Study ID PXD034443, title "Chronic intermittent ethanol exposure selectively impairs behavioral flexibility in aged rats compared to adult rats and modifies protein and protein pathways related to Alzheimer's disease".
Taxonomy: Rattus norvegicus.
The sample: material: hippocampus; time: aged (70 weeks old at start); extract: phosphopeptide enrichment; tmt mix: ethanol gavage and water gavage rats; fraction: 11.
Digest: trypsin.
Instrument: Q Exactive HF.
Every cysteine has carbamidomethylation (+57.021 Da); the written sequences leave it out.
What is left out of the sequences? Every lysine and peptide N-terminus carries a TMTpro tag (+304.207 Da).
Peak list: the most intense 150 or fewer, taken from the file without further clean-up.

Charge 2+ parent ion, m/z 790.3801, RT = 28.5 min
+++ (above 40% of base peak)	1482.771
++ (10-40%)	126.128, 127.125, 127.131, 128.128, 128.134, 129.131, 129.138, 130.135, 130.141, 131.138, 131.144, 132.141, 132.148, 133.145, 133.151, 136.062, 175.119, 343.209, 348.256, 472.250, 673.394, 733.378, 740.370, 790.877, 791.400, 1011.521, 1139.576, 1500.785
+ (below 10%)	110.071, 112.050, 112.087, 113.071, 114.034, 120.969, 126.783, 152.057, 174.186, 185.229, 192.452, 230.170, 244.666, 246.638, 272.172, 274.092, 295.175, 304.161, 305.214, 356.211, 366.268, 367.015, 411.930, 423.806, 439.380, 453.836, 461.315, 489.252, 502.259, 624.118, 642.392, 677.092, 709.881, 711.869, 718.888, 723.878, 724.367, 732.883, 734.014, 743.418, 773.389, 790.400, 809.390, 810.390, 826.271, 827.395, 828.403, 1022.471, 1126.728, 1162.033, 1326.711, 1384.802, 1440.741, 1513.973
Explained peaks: y3 (343.209); y1 (175.119); reporter ion (133.151); y7 (740.370); reporter ion (128.128); reporter ion (129.131); reporter ion (130.135); reporter ion (126.128); reporter ion (129.138); reporter ion (128.134); reporter ion (127.131); reporter ion (131.144); b3 (673.394); reporter ion (130.141); reporter ion (133.145); reporter ion (132.148); b8-H3PO4 (1139.576); reporter ion (131.138); reporter ion (132.141); reporter ion (127.125); b1 (461.315); y2 (272.172); imm R-NH3 (112.087); y8-H3PO4 (809.390); cleaved tag (305.214)
Peptide: RPDS(+79.97)PGQDAPR
Chance of being right: 99%
Chemical formula: C56[13C]7H104N19[15N]2O24P; Calculated monoisotopic mass: 1578.7476 Da; Mass error: -1.3 ppm; Intensity explained: 46%; Cleavages seen: 6 of 10; Source protein: APC membrane recruitment protein 2 (Amer2, A0A0G2JWK6); Protein positions: 240-250; Order not fixed by the main ion series: P2-D3, P5-D8